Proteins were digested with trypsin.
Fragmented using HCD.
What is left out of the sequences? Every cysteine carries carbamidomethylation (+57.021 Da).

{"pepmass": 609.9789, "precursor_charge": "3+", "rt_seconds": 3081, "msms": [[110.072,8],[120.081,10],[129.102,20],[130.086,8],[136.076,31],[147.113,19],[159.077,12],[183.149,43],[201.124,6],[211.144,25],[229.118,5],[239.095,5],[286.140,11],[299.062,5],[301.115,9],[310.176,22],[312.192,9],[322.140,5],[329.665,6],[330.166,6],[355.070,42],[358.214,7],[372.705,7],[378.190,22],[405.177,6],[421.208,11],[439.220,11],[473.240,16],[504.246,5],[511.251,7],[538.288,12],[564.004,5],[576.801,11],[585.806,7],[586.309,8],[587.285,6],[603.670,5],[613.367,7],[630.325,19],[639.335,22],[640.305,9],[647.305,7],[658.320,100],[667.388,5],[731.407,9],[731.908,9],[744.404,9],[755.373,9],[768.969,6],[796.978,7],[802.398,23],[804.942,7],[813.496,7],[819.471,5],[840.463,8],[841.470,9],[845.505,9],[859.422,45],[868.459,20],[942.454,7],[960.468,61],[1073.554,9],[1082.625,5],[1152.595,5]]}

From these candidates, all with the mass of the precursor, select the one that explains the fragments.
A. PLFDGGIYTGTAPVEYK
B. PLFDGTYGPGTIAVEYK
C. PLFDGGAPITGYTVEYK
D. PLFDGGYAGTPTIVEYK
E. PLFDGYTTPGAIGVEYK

PLFDGGAPITGYTVEYK, labeled C.

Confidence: 0.99
Explained peaks: 120.081 [Imm-F] | 129.102 [y1-H2O] | 130.086 [y1-NH3] | 136.076 [Imm-Y] | 147.113 [y1] | 159.077 [internal TG] | 183.149 [a2] | 201.124 [internal TV] | 211.144 [b2] | 229.118 [internal VE] | 301.115 [internal DGGA] | 310.176 [y2] | 312.192 [internal PIT] | 322.140 [internal TGY] | 330.166 [internal TVE] | 358.214 [b3] | 421.208 [y3-H2O] | 439.220 [y3] | 473.240 [b4] | 538.288 [y4] | 576.801 [y10-H2O 2+] | 585.806 [y10 2+] | 586.309 [y10 2+ iso1] | 587.285 [b6] | 630.325 [a7] | 639.335 [y5] | 640.305 [b7-H2O] | 658.320 [b7] | 755.373 [b8] | 802.398 [y6] | 840.463 [a9] | 859.422 [y7] | 868.459 [b9] | 942.454 [y8-H2O] | 960.468 [y8] | 1073.554 [y9] | 1152.595 [y10-H2O]